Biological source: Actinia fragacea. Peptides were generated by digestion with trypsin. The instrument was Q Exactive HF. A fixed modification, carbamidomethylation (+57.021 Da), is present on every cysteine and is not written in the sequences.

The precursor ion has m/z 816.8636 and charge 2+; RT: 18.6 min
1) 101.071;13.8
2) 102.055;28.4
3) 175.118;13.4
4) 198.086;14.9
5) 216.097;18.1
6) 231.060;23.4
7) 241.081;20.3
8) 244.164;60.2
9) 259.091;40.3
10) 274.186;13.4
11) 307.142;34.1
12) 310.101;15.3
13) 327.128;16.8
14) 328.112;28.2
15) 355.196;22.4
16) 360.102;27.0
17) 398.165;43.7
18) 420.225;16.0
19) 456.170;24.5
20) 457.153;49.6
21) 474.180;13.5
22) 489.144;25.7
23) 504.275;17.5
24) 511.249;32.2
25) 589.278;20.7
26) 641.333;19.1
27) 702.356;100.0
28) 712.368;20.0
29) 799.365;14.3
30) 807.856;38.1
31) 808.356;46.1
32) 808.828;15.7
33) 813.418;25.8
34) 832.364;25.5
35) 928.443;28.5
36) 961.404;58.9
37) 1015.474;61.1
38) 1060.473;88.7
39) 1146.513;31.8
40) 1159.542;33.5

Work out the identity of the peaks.
mz,ion
101.071,a1
102.055,immonium E
198.086,b2-H2O
216.097,b2
241.081,internal EE-H2O
244.164,y2
259.091,internal EE
327.128,b3-H2O
328.112,b3-NH3
355.196,y3-H2O
456.170,b4-H2O
457.153,b4-NH3
474.180,b4
589.278,y5
807.856,precursor-H2O++
808.356,precursor-H2O++ iso1
832.364,y7
961.404,y8
1060.473,y9
1159.542,y10

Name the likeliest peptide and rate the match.
QSEEVVENESEEPK, firm

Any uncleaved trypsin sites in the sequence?
Missed sites: 0.

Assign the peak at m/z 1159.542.
The ion at m/z 1159.542 is y10, corresponding to the last 10 residues (VVENESEEPK), charge 1+.

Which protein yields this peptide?
Nucleolar protein 56 (LOC116298072, A0A6P8IAM0, Actinia tenebrosa), residues 482 to 495.